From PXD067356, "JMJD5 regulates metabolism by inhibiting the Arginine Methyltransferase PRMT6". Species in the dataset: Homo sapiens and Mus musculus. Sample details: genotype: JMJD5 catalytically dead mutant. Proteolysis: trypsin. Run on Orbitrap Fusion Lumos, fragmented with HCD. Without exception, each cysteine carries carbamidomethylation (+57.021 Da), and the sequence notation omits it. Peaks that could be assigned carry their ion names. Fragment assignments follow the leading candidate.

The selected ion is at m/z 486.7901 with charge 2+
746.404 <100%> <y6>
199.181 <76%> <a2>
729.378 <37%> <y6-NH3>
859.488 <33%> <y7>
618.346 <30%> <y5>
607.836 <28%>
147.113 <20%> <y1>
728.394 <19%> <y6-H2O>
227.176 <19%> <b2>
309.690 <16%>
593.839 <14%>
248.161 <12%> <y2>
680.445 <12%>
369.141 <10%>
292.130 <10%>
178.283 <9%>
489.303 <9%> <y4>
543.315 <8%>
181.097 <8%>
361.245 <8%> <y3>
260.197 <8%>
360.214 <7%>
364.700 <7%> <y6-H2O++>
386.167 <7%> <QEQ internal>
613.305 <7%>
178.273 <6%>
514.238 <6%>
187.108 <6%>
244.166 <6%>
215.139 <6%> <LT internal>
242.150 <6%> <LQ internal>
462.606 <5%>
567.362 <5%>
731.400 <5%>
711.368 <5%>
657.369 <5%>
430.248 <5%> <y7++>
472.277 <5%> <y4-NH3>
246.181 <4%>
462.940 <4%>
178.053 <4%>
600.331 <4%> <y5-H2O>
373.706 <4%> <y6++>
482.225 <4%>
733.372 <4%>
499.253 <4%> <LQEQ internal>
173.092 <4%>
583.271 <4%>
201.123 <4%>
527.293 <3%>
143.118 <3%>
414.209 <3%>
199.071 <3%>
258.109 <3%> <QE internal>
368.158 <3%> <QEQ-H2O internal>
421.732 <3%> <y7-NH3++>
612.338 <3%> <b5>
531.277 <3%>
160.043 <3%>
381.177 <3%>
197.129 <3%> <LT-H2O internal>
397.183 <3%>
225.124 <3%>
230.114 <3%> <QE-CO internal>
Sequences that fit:
  LLQEQLTK, 99%
Formula: C43H77N11O14
Error: +0.5 ppm
Intensity explained: 64%
Protein's organism: Homo sapiens
Measured neutral mass: 971.566 Da